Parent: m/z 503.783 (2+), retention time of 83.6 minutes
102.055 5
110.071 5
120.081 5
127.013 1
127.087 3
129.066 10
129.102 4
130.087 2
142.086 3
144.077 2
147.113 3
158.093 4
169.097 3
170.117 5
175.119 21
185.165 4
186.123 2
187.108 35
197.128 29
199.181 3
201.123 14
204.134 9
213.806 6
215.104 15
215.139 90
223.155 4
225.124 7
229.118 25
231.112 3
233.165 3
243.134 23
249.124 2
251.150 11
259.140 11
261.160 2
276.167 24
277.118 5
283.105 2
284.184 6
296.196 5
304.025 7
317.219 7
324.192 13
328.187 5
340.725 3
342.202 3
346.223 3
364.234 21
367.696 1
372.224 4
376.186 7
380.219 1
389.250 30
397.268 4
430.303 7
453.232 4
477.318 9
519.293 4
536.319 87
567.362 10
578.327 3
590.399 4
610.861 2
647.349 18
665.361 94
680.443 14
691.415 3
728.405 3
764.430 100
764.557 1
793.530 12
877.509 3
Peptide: EIVEFITR (confidence 99%)
Modified residues: none
Share of listed intensity explained: 67%
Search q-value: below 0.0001
Organism: Helicobacter cinaedi
Measured neutral mass: 1005.551 Da
Residues the ladder does not order: none
Labelled peaks:
175.119: y1
276.167: y2
389.250: y3
536.319: y4
665.361: y5
764.430: y6
877.509: y7
243.134: b2
342.202: b3
158.093: y1-NH3
259.140: y2-NH3
372.224: y3-NH3
519.293: y4-NH3
647.349: y5-H2O
225.124: b2-H2O
324.192: b3-H2O
453.232: b4-H2O
102.055: a1
215.139: a2
201.123: int. VE-CO
229.118: int. VE
233.165: int. FI-CO
249.124: int. EF-CO
261.160: int. FI
277.118: int. EF
376.186: int. VEF
120.081: Imm-F
Likely also present: DVILHIIGK/2 at m/z 504.32, with y1 147.113, y2 204.134, b2 215.104, y3 317.219, b3 328.187, y4 430.303, y5 567.362, b5 578.327, y6 680.443, b6 691.415, y7 793.530

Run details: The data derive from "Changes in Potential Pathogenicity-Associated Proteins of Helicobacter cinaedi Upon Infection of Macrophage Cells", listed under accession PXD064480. The biological source of the sample is Helicobacter cinaedi CCUG 18818 = ATCC BAA-847. Sample details: strain: ATCC BAA-847. Digestion protease: trypsin. Instrument used: Q Exactive HF.